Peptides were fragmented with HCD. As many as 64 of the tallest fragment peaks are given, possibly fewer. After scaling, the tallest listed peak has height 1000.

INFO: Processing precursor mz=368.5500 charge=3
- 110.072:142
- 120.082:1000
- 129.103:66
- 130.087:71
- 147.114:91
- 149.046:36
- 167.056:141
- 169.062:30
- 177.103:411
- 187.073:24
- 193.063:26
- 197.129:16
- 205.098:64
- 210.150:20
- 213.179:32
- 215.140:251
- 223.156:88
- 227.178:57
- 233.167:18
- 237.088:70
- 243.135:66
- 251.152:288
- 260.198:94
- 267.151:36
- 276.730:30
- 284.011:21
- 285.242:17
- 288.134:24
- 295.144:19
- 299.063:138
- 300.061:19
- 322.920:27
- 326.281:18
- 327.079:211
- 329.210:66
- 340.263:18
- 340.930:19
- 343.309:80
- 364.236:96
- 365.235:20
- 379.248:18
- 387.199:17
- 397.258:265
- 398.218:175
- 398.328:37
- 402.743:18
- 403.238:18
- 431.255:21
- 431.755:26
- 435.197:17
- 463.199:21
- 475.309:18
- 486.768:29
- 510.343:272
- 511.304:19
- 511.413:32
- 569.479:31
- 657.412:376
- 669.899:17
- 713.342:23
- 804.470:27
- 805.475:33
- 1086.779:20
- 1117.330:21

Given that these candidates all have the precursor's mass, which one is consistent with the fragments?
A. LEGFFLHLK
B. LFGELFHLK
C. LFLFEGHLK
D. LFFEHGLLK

It's A: LEGFFLHLK.

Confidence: 0.99
Fragment ions:
110.07 immonium H
120.08 immonium F
129.10 y1-H2O
130.09 y1-NH3
147.11 y1
169.06 int EG-H2O
177.10 int GF-CO
187.07 int EG
205.10 int GF
215.14 a2
223.16 int LH-CO
243.14 b2
251.15 int LH
260.20 y2
267.15 int FF-CO
295.14 int FF
329.21 y5++
364.24 int LHL
379.25 y3-H2O
397.26 y3
398.22 int FLH
402.74 y6++
431.26 y7++
486.77 y8-H2O++
510.34 y4
511.30 int FLHL
657.41 y5